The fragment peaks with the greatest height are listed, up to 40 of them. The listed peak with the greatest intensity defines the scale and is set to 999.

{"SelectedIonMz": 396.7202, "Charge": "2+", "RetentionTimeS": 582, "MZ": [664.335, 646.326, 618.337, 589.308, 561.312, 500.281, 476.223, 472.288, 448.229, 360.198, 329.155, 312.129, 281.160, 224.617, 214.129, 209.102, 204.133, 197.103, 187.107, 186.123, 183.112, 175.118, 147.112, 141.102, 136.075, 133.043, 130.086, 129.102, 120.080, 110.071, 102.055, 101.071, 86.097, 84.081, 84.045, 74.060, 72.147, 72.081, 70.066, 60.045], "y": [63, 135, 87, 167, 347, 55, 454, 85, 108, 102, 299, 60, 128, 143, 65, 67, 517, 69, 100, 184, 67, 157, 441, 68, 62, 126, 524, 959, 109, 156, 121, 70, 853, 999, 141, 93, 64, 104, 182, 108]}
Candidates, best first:
1. GRDFIGK (0.99)
Modifications: none; Elemental formula: C35H57N11O10; Calculated mass: 791.4290 Da; Mass error: -4.0 ppm; Cleavages seen: 5 of 6; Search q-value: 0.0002; From protein: NmrA-like family domain-containing protein 1 (NMRAL, A0A0K2GHQ7); Observed mass: 791.426 Da; Order taken from the database: G1-R2
Fragment ions:
  84.081 imm. K-NH3
  129.102 y1-H2O+
  86.097 imm. L/I
  130.086 y1-NH3+
  204.133 y2+
  476.223 b4+
  147.112 y1+
  561.312 a5+
  329.155 b3+
  186.123 y2-H2O+
  589.308 b5+
  646.326 b6+
  120.080 imm. F
  448.229 a4+
  187.107 y2-NH3+
  618.337 a6+
  197.103 b2-NH3+
  214.129 b2+
  312.129 b3-NH3+

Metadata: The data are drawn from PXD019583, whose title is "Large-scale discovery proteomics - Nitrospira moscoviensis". The sample is from Nitrospira moscoviensis. Sample conditions: run type: fraction series; strain: M-1; genome: NZ_CP011801.1; material: cells; medium: NOB mineral salts medium with nitrite; setting: membrane bioreactor, steady state; extract: soluble protein fraction, high pH reversed-phase fractionated; fraction: high pH fraction 2. Enzymatic digestion was performed using trypsin. Analysis was carried out on Q Exactive.